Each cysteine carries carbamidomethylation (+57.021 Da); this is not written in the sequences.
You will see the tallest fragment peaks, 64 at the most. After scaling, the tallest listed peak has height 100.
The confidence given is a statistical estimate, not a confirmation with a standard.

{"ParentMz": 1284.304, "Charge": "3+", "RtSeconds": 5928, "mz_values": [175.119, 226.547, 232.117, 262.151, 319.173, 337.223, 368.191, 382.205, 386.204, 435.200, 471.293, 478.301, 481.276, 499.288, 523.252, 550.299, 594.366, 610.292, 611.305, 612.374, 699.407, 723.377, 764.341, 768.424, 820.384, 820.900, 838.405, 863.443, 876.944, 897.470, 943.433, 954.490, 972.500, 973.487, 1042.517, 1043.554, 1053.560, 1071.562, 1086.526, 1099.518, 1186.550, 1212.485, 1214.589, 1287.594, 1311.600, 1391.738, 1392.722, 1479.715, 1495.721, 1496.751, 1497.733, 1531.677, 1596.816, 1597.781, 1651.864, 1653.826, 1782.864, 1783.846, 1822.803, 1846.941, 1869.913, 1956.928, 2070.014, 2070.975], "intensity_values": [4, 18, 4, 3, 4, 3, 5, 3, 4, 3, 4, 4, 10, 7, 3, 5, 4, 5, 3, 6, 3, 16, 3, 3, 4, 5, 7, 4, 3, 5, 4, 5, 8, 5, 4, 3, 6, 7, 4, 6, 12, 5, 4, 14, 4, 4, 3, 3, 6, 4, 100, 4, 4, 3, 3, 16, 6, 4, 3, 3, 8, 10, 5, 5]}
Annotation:
m/z 435.200: y3
m/z 943.433: y7
m/z 1531.677: y12
m/z 550.299: b5
m/z 368.191: b8 2+
m/z 863.443: b9
m/z 1186.550: b11
m/z 820.384: b16 2+
m/z 876.944: b17 2+
First choice: LGLHEGAGQYCSPVGLIILELVDDETKHEELCQK (confidence 90%)
Chemical formula: C167H268N44O56S2
Calculated mass: 3849.8917 Da
Share of listed intensity explained: 10%
Bonds covered: 9 of 33
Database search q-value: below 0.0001
Protein match: Iron-only hydrogenase system regulator (Ferpe_0286, H9UA84)
Neutral mass: 3849.890 Da
Order taken from the database: L1-E5, G6-G8, Y10-C11, S12-L16, I18-V22, D23-K27, H28-L31, C32-K34

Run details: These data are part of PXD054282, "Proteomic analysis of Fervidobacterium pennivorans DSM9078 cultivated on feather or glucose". Source species: Fervidobacterium pennivorans DSM 9078. Cleavage enzyme: trypsin. The peptides were measured on Orbitrap Exploris 480.